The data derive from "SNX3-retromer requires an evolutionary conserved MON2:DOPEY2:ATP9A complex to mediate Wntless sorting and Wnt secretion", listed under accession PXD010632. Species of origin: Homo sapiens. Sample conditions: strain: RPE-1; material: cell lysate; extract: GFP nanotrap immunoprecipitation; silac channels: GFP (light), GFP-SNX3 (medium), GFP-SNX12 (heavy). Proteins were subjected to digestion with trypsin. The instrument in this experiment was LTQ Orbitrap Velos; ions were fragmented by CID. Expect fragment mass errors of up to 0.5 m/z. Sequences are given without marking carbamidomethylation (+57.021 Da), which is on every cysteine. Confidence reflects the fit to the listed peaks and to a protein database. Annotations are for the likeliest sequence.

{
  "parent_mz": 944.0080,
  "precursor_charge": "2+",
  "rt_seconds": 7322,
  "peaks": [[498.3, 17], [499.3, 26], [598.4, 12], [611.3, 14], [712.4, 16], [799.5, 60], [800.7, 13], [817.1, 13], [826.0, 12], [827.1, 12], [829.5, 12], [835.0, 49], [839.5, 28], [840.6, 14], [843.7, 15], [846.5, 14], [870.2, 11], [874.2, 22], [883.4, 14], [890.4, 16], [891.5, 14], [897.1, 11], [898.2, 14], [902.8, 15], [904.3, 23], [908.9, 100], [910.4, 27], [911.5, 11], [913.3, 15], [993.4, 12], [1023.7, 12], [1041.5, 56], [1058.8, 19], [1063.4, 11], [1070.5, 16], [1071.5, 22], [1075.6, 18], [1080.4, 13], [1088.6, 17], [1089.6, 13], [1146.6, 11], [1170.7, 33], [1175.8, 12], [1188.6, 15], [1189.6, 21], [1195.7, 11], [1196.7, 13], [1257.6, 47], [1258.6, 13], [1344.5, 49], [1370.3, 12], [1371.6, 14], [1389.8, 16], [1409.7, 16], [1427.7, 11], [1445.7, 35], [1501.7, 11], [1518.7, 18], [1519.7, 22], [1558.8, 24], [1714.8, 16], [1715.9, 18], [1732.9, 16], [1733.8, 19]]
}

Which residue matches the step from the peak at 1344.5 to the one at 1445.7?
Difference 101.2, in line with threonine (T) (residue mass 101.0).

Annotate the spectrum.
498.3 is y4, 611.3 is y5, 712.4 is y6, 799.5 is y7, 1041.5 is y9, 1170.7 is y10, 1257.6 is y11, 1344.5 is y12, 1445.7 is y13, 1558.8 is y14, 846.5 is b8, 1088.6 is b10, 1389.8 is b13, 1518.7 is b14, 1732.9 is b16, 1427.7 is y13-H2O, 835.0 is y15-H2O++, 829.5 is b8-NH3, 1070.5 is b10-H2O, 1071.5 is b10-NH3, 1501.7 is b14-NH3, 1714.8 is b16-H2O, 1089.6 is b10 iso1, 1733.8 is b16 iso1

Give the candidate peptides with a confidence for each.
{"TVQLTSSELESTLETLK(+8)": "99%"}

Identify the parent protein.
Leucine-rich PPR motif-containing protein, mitochondrial (LRPPRC, P42704), residues 656 to 672.

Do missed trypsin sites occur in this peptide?
None present.

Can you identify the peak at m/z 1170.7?
The peak at m/z 1170.7 is y10: the last 10 residues (ELESTLETLK), charge 1+.

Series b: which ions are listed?
b8, b10, b13, b14 and b16.